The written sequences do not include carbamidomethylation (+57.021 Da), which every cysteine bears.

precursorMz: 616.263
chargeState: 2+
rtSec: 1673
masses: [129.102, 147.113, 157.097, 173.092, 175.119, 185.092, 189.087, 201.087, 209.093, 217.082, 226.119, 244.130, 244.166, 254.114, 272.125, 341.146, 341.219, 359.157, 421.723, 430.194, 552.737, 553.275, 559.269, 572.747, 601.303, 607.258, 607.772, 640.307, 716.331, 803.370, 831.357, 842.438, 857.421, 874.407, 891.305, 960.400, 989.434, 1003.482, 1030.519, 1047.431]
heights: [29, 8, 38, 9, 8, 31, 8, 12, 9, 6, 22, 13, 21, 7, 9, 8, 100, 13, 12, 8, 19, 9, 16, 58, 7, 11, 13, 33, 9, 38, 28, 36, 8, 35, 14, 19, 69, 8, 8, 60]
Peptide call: SPSEDDMEPPK [secure, 99%]
Mods: none
Molecular formula: C50H78N12O22S
Calculated mass: 1230.5074 Da
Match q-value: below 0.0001
Precursor neutral mass: 1230.511 Da
Peak labels: y1-H2O+ = 129.102; y1+ = 147.113; a2+ = 157.097; b2+ = 185.092; int SE-CO = 189.087; int SE = 217.082; a3+ = 244.130; y2+ = 244.166; b3-H2O+ = 254.114; b3+ = 272.125; y3+ = 341.219; y10++ = 572.747; y5+ = 601.303; precursor-H2O++ = 607.258; y6+ = 716.331; y7+ = 831.357; b8+ = 891.305; y8+ = 960.400; y9+ = 1047.431

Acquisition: The sample under study is from Cricetulus griseus. Sample conditions: strain: CHO-K1GS (non-antibody producing); material: cell pellet; medium: CD FortiCHO with 4 mM L-glutamine; treatment: cycloheximide before harvest; dose: 100 µg/ml for 5 min; time: 96 h (exponential phase). The proteins were cleaved with trypsin. Which instrument and fragmentation? Orbitrap Eclipse and HCD.